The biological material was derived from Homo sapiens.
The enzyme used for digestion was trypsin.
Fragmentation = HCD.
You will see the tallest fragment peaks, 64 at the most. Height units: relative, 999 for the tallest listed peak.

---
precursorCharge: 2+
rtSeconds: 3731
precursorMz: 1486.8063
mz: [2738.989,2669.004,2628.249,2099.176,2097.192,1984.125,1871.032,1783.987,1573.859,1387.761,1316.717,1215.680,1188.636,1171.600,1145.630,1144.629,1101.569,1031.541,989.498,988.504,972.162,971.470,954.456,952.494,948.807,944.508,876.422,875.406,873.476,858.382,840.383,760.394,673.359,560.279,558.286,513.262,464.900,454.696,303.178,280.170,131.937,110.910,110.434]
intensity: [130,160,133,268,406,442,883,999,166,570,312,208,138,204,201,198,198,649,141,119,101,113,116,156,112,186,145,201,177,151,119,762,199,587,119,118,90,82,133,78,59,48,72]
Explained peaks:
ion	m/z
y2 +QR	303.178
y5 +GAE	560.279
y6 +L	673.359
y7 +S	760.394
y8 +L	873.476
y9 +A	944.508
y10 +S	1031.541
y11 +L	1144.629
y12 +A	1215.680
y13 +T	1316.717
y14 +A	1387.761
y16 +SV	1573.859
y18 +PL	1783.987
y19 +S	1871.032
y20 +L	1984.125
y21 +L	2097.192
b9	875.406
b10 +L	988.504
b11 +L	1101.569
b9-NH3	858.382
b10-NH3	971.470
b12-NH3	1171.600
y11 13C	1145.630
Proposed sequence: SSTSPTTNVLLSPLSVATALSALSLGAEQR via the M+1 peak
Confidence: probable, 90%
Chemical formula: C127H219N35O46
Calculated monoisotopic mass: 2970.5873 Da
Cleavages seen: 16 of 29
Protein match: Pigment epithelium-derived factor (SERPINF1, P36955)
Position in protein: 70-99
Precursor neutral mass: 2971.598 Da (M+1 peak)
Order not shown by the fragments: S1-V9, P13-L14, S15-V16, G26-E28, Q29-R30